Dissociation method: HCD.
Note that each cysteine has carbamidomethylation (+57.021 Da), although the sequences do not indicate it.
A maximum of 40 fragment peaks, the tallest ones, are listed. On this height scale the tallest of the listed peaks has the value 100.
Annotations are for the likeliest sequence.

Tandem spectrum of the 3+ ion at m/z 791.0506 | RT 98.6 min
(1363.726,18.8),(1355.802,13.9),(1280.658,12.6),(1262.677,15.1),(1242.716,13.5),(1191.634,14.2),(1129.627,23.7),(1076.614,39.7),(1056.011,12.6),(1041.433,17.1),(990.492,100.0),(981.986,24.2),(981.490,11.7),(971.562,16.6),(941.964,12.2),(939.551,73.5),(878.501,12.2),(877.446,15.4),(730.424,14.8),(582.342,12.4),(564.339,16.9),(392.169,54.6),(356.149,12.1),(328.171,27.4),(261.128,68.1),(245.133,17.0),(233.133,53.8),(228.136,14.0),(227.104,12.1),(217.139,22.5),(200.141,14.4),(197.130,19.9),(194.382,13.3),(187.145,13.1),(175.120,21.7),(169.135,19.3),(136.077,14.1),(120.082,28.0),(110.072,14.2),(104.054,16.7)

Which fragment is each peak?
990.492: y(16)^2
939.551: y(7)
261.128: b(2)
392.169: b(3)
233.133: a(2)
1076.614: y(8)
120.082: imm(F)
328.171: b(3)-CH4SO
981.986: y(16)-NH3^2
217.139: int(LM-CO)
175.120: y(1)
197.130: b(2)-CH4SO
1363.726: y(11)
245.133: int(LM)
104.054: imm(M)
877.446: y(14)^2
1262.677: y(10)
110.072: imm(H)
1191.634: y(9)
1056.011: y(17)^2
582.342: y(4)
941.964: y(15)^2
356.149: int(PEE)
227.104: int(PE)
981.490: y(16)-H2O^2

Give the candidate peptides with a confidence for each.
  M[Oxidation]LMPEENFTADHPFLFFIR - 0.95

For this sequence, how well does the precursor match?
The expected m/z is 791.0465, making the error +5.2 ppm.

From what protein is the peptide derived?
Leukocyte elastase inhibitor (SERPINB1, P30740), residues 345 to 363.

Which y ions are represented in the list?
y1, y4, y7, y8, y9, y10, y11, y14, y15, y16 and y17.

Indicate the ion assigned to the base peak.
The peak at m/z 990.492 is the ion y(16)^2, which here means the last 16 residues (PEENFTADHPFLFFIR), charge 2+.